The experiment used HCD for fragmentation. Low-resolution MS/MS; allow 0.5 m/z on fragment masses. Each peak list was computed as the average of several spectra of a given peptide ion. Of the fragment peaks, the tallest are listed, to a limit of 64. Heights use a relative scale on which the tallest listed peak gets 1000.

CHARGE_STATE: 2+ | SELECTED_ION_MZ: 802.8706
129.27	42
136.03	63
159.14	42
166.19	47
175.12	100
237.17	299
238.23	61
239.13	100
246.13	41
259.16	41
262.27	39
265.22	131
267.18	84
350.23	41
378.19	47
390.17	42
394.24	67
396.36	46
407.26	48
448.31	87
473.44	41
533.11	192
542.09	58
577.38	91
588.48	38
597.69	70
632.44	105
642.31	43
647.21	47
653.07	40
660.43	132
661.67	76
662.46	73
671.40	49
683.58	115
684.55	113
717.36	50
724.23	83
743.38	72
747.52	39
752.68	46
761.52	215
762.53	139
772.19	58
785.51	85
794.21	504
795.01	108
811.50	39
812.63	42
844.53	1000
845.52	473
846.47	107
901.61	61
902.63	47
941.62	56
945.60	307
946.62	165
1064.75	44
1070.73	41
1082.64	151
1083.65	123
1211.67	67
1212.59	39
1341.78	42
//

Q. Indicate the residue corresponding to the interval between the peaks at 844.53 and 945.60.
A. The peaks are 101.07 apart, matching threonine (T) with residue mass 101.05.

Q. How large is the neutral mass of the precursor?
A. The calculation (m/z − 1.00728) × 2 returns 1603.727 Da.

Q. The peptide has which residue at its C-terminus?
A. Arginine (R)

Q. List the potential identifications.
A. TYEEHTPAVEWSR
Certainty: confident, 99%

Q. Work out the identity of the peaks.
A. imm(Y) at 136.03, imm(W) at 159.14, y1 at 175.12, a2 at 237.17, y2 at 262.27, b2 at 265.22, b3 at 394.24, y3 at 448.31, y8(2+) at 473.44, y9-H2O(2+) at 533.11, y9(2+) at 542.09, y4 at 577.38, a5 at 632.44, b5-H2O at 642.31, b5 at 660.43, b6-H2O at 743.38, y6 at 747.52, y12(2+) at 752.68, b6 at 761.52, prec-H2O(2+) at 794.21, y7 at 844.53, y7 13C at 845.52, y8 at 945.60, y8 13C at 946.62, y9-H2O at 1064.75, y9 at 1082.64, y9 13C at 1083.65, y10 at 1211.67, y10 13C at 1212.59